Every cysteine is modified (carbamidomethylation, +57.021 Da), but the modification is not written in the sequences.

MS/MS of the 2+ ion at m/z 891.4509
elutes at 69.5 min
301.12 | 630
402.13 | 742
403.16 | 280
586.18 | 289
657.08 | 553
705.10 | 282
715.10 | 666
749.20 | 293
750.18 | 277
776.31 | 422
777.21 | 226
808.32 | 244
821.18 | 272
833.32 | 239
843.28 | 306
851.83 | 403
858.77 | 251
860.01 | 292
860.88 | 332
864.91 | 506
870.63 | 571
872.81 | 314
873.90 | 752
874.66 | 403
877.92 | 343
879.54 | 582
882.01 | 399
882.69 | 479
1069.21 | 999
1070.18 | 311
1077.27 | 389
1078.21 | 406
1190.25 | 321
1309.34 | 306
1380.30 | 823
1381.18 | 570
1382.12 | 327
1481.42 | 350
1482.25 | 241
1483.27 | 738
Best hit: YADELIAN(+0.98)AAYIATPGK [70%]; another sequence or form [30%]
Precursor neutral mass: 1780.887 Da
What each peak is:
301.12 | 630 = y3
402.13 | 742 = y4
403.16 | 280 = y4+i
586.18 | 289 = y6
657.08 | 553 = n/a
705.10 | 282 = b6
715.10 | 666 = n/a
749.20 | 293 = y7
750.18 | 277 = n/a
776.31 | 422 = b7
777.21 | 226 = b7+i
808.32 | 244 = n/a
821.18 | 272 = n/a
833.32 | 239 = n/a
843.28 | 306 = n/a
851.83 | 403 = n/a
858.77 | 251 = n/a
860.01 | 292 = n/a
860.88 | 332 = n/a
864.91 | 506 = n/a
870.63 | 571 = n/a
872.81 | 314 = n/a
873.90 | 752 = n/a
874.66 | 403 = n/a
877.92 | 343 = n/a
879.54 | 582 = n/a
882.01 | 399 = precursor-H2O(2+)
882.69 | 479 = n/a
1069.21 | 999 = n/a
1070.18 | 311 = n/a
1077.27 | 389 = y11
1078.21 | 406 = n/a
1190.25 | 321 = y12
1309.34 | 306 = b12
1380.30 | 823 = b13
1381.18 | 570 = b13+i
1382.12 | 327 = n/a
1481.42 | 350 = b14
1482.25 | 241 = b14+i
1483.27 | 738 = n/a

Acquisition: The enzyme used for digestion was trypsin. Tandem mass spectra were obtained by CID. Fragment masses are of low resolution, good to about 0.5 m/z.